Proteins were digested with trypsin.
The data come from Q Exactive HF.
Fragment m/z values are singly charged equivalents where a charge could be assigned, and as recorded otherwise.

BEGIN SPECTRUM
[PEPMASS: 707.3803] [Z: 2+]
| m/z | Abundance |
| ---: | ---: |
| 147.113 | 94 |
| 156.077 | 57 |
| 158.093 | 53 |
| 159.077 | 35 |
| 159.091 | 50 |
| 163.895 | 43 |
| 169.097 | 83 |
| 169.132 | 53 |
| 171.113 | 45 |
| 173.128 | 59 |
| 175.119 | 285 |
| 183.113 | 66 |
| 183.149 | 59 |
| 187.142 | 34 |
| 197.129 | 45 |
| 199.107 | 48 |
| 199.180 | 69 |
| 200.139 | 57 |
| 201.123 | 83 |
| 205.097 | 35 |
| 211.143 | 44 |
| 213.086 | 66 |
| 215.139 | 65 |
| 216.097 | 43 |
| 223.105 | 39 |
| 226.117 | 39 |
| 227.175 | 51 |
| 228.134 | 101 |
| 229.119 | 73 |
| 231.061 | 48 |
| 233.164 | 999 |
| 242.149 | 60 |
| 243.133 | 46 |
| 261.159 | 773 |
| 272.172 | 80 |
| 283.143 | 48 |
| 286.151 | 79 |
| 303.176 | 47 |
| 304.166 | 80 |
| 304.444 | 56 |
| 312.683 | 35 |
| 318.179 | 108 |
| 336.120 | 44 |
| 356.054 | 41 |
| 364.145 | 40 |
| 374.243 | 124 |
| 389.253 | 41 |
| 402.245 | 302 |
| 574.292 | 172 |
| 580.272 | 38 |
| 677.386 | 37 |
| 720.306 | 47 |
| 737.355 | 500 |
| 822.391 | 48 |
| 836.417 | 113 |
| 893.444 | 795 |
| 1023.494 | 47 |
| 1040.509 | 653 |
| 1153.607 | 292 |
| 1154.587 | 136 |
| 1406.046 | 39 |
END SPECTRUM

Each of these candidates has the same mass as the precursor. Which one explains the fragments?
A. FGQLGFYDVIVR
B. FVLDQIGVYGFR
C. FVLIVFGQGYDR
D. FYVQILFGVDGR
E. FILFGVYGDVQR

Option E. Count of matched b and y ions: 2 for A, 1 for B, 1 for C, 1 for D and 10 for E.

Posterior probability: 99%
Annotated peaks: 158.093 is y1-NH3 | 175.119 is y1 | 199.180 is int IL-CO | 200.139 is int VQ-CO | 205.097 is int FG | 227.175 is int IL | 228.134 is int VQ | 233.164 is a2 | 261.159 is b2 | 286.151 is y2-NH3 | 303.176 is y2 | 304.166 is int FGV | 318.179 is int LFG | 336.120 is int YGD | 374.243 is b3 | 402.245 is y3 | 574.292 is y5 | 737.355 is y6 | 836.417 is y7 | 893.444 is y8 | 1023.494 is y9-NH3 | 1040.509 is y9